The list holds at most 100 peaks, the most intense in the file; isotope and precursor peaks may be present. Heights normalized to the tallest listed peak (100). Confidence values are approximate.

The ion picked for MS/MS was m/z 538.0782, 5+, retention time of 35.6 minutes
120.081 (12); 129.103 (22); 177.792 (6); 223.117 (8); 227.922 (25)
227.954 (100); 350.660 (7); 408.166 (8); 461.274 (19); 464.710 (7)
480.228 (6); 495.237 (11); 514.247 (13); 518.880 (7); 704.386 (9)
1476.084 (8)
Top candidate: M(ox)EKGEHSIVYLKPSYGFGSVGKEK
Est. probability: 0.60
Measured neutral mass: 2685.355 Da
Ions assigned:
- 120.081: F immonium
- 129.103: y(1)-H2O
- 408.166: b(7)^2
- 461.274: y(4)
- 464.710: b(8)^2
- 514.247: b(9)^2
- 704.386: y(7)

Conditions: Species in the dataset: Mus musculus and Heterocephalus glaber. Experimental condition: extract: in-gel tryptic digest. The digestion used trypsin. MS instrument: Orbitrap Exploris 480 | fragmentation: HCD.